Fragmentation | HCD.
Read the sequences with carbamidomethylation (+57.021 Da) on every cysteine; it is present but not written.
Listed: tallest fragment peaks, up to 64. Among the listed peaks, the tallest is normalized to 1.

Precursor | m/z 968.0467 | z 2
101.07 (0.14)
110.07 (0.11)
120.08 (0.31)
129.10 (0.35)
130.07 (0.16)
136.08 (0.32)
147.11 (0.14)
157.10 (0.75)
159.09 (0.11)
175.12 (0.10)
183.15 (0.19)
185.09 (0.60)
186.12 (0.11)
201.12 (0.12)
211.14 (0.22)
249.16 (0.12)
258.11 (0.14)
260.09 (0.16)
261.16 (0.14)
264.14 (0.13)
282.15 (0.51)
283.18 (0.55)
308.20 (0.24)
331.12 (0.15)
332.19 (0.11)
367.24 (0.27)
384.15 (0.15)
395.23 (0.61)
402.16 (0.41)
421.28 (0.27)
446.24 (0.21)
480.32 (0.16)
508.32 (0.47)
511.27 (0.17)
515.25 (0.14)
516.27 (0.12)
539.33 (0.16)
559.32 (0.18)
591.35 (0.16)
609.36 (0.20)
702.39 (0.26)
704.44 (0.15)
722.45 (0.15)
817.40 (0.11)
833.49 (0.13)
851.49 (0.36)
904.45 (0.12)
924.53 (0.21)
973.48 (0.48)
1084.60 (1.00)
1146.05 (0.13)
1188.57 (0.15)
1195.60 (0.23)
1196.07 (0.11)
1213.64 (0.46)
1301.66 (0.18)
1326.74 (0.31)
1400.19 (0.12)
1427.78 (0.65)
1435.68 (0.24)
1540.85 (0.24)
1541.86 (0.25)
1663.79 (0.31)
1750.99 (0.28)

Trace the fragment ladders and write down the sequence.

Precursor: m/z 968.0467; charge: 2+; neutral mass: 1934.079 Da.

y-ion series, C-terminus onward, starting at 19.018 (water plus a proton):
y1 147.11: +128.09 = K
y? 261.16: +114.05 = tentatively N, or G + G
y? 332.19: +71.03 = A
y? 446.24: +114.05 = N
y? 559.32: +113.08 = L/I
y? 1084.60: +525.28 = an unresolved gap
y? 1213.64: +129.04 = E
y? 1326.74: +113.10 = L/I
y? 1427.78: +101.04 = T
y? 1540.85: +113.07 = L/I
y? 1750.99: +210.14 = maybe L/I + P; order not shown
The gap from the last y ion to the whole peptide (MH+) is 184.10, which corresponds to maybe P + S; order not shown

b ions, from the N-terminus, starting at a proton (1.007):
b2 185.09: +184.08 = maybe P + S; order not shown
b3 282.15: +97.06 = P
b4 395.23: +113.08 = L/I
b5 508.32: +113.09 = L/I
b6 609.36: +101.04 = T
b7 722.45: +113.09 = L/I
b8 851.49: +129.04 = E

Putting the steps together: [184.08]PLLTLE[525.28]LNA[114.05]K. This is not a full sequence. L = Leu or Ile.

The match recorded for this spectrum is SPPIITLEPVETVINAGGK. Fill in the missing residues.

184.08: SP, 184.085 by calculation
525.28: PVETV, 525.280 by calculation
114.05: GG, 114.043 by calculation
Peptide mass: 1934.072 Da (calculated).

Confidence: secure, 99%
Fragment matches: 147.11 y1+ | 261.16 y3+ | 332.19 y4+ | 446.24 y5+ | 559.32 y6+ | 1084.60 y11+ | 1213.64 y12+ | 1326.74 y13+ | 1427.78 y14+ | 1540.85 y15+ | 1750.99 y17+ | 924.53 y18++ | 185.09 b2+ | 282.15 b3+ | 395.23 b4+ | 508.32 b5+ | 609.36 b6+ | 722.45 b7+ | 851.49 b8+ | 129.10 y1-H2O+ | 186.12 y2-H2O+ | 264.14 b3-H2O+ | 591.35 b6-H2O+ | 704.44 b7-H2O+ | 833.49 b8-H2O+ | 157.10 a2+ | 367.24 a4+ | 480.32 a5+ | 183.15 int PI-CO | 201.12 int TV | 211.14 int PI | 308.20 int PPI | 421.28 int PPII | 1541.86 y15+ isotope